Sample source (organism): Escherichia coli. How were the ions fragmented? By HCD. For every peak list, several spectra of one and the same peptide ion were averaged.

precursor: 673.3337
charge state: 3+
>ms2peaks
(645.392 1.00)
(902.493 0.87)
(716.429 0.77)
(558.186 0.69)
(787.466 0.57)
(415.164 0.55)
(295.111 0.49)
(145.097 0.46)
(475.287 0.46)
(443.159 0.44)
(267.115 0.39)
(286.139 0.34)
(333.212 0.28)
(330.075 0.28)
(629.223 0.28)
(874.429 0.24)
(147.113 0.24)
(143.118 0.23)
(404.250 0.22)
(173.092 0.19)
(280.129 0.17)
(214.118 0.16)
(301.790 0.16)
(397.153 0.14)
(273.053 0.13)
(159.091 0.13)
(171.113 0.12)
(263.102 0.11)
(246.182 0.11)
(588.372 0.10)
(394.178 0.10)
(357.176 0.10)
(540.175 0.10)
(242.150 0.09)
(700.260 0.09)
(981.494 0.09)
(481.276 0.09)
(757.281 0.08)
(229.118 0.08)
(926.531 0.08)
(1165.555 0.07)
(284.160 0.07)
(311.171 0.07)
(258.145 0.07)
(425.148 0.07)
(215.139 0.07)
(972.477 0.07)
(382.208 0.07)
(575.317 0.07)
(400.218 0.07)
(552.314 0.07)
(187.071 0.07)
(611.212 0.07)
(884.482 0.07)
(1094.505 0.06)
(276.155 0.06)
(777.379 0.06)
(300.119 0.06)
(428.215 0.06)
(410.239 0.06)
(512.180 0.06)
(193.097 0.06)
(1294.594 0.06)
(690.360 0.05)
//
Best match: TASTLLHEAGYPSDWIEK
Probability: 0.90
Mods: none
Molecular formula: C91H136N22O30
Matched intensity: 14%
Cleavages seen: 10 of 17
Residues whose order the peaks leave open: T1-A2, S3-H7, S13-D14, W15-I16
Assignments: 147.113 y1 | 276.155 y2 | 575.317 y4 | 777.379 y6 | 874.429 y7 | 1094.505 y9 | 1165.555 y10 | 1294.594 y11 | 173.092 b2 | 981.494 b10 | 258.145 y2-H2O | 145.097 a2 | 159.091 imm. W